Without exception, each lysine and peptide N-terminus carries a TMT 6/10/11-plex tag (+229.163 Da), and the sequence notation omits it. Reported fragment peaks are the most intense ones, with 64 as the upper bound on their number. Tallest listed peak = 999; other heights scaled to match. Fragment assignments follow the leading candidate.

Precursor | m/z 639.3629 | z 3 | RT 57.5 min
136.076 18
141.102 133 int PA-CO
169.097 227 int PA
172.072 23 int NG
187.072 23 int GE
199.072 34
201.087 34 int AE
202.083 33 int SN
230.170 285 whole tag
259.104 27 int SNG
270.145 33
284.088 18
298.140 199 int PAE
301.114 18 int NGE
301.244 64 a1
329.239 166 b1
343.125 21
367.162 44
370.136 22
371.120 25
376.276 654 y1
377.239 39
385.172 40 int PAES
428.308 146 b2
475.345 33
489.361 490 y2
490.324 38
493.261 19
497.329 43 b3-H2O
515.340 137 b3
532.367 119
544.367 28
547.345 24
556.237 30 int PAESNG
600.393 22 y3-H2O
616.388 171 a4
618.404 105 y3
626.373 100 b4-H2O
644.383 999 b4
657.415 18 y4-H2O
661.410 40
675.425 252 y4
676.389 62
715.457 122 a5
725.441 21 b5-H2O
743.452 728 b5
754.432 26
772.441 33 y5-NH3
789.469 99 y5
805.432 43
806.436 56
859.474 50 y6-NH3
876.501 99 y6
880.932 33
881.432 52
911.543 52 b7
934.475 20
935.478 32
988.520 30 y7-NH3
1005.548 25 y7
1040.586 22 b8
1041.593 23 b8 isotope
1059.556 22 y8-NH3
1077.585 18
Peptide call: VVSEVPAESNGELK (very strong, 99%)
Modified residues: only the fixed ones
Molecular formula: C78[13C]8H144N18[15N]2O28
Matched intensity: 87%
Bond coverage: 12 of 13
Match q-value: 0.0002
From protein: GH10642p (hebe, Q7K568)
Location: 417-430
Measured neutral mass: 1915.067 Da
Residues the ladder does not order: P6-A7

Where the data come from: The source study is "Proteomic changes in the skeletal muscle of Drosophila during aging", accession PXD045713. The sample was sourced from Drosophila melanogaster. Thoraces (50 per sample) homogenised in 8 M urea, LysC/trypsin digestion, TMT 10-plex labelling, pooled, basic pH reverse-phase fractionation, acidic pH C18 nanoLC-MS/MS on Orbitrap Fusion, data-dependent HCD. Experimental condition: run type: fraction series; strain: w1118; material: thorax (skeletal muscle), male; mixed conditions: age 1 week and 8 weeks; fraction: 8. Protein digestion was performed with trypsin. The instrument in this experiment was Orbitrap Fusion; ions were fragmented by HCD.